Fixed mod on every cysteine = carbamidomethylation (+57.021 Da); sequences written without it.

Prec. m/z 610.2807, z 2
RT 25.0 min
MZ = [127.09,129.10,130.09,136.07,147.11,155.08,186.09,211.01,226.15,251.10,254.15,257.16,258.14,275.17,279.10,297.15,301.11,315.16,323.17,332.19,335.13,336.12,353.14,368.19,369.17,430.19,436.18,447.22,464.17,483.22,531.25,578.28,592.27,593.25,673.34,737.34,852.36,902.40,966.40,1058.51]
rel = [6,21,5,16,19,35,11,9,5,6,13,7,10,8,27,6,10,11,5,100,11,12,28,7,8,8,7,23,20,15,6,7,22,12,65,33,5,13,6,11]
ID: PGVNDPNFGM[Oxidation]R
P(correct): 65%
Close rivals: PGVNDP[Oxidation]NFGMR (5%)
Too few site-determining ions to place the modification firmly.
What each peak is under the best match:
673.34 → y6-CH4SO
155.08 → b2
737.34 → y6
483.22 → b5
254.15 → b3
902.40 → y8-CH4SO
369.17 → y6 2+
578.28 → prec-CH4SO 2+
368.19 → b4
127.09 → a2
966.40 → y8
852.36 → y7
226.15 → a3

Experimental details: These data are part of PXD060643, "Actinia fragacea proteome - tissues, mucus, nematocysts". Material from Actinia fragacea was analysed. The peptides come from proteins digested with trypsin. The experiment used Q Exactive HF as its mass spectrometer.